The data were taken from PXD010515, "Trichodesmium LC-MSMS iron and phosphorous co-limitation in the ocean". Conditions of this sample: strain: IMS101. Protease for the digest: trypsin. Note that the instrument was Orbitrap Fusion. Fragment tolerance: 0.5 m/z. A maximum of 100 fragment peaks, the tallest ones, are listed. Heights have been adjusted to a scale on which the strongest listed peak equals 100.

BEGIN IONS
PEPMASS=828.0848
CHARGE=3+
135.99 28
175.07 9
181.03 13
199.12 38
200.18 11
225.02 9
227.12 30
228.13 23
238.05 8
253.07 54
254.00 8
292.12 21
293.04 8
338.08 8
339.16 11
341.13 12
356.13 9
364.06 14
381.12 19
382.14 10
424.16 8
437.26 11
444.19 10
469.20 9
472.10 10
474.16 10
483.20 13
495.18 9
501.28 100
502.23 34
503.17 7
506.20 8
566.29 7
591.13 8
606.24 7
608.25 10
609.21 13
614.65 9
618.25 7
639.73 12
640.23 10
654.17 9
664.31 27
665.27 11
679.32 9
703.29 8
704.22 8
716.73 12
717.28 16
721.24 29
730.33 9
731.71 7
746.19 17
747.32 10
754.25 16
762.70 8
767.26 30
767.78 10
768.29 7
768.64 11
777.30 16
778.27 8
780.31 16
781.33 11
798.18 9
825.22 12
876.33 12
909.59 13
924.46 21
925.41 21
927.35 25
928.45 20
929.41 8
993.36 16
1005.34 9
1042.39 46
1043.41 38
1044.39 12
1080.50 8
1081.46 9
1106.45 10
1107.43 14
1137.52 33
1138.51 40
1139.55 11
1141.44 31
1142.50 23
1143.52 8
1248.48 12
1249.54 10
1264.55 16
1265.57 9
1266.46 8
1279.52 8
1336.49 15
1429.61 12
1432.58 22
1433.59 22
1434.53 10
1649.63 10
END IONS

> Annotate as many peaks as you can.
175.07  y(1) +R
338.08  y(2) +Y
437.26  y(3) +V
566.29  y(4) +E
679.32  y(5) +I
780.31  y(6) +T
927.35  y(7) +F
1042.39  y(8) +D
1141.44  y(9) +V
1432.58  y(12) +PGH
717.28  y(12)²⁺
767.26  y(13)²⁺ +T
253.07  b(2) +DH
381.12  b(3) +Q
608.25  b(5) +LN
721.24  b(6) +I
364.06  b(3)-NH3
591.13  b(5)-NH3
703.29  b(6)-H2O
704.22  b(6)-NH3
225.02  a(2)
639.73  y(10)²⁺ or b(17)³⁺
135.99  immonium Y
1043.41  y(8)+i
1142.50  y(9)+i
1433.59  y(12)+i

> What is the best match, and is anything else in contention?
DHQLNIIDTPGHVDFTIEVYR
Reliability: near certain

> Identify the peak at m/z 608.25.
That peak, m/z 608.25, is b(5): the first 5 residues (DHQLN), charge 1+.